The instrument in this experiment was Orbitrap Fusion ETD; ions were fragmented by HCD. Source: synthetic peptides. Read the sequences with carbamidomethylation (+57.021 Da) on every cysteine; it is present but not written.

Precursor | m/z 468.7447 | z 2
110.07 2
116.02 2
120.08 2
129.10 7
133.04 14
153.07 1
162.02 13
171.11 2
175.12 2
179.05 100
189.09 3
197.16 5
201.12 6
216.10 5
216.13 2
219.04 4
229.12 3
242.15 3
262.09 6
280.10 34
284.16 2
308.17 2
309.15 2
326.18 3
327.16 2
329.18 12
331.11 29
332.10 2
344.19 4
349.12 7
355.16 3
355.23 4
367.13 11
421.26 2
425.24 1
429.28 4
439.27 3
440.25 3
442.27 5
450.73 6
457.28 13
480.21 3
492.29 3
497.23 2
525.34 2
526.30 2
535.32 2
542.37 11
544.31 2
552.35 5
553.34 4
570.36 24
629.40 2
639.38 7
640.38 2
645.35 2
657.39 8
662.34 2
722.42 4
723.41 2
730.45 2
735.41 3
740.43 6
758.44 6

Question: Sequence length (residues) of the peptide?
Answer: Number of residues: 8.

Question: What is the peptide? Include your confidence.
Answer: KSQLLSTC
How sure: secure, 99%

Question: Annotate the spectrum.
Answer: y1 = 179.05, y2 = 280.10, y3 = 367.13, y4 = 480.21, b2 = 216.13, b3 = 344.19, b4 = 457.28, b5 = 570.36, b6 = 657.39, b7 = 758.44, y2-H2O = 262.09, y3-H2O = 349.12, b3-H2O = 326.18, b3-NH3 = 327.16, b4-H2O = 439.27, b4-NH3 = 440.25, b5-H2O = 552.35, b5-NH3 = 553.34, b6-H2O = 639.38, b7-H2O = 740.43, a4 = 429.28, a5 = 542.37, a6 = 629.40, a7 = 730.45, internal-ST = 189.09, internal-LS = 201.12, internal-SQ = 216.10, internal-QL = 242.15, internal-SQL = 329.18, internal-QLL = 355.23, internal-SQLL = 442.27, imm C(cam) = 133.04, b6-H2O isotope = 640.38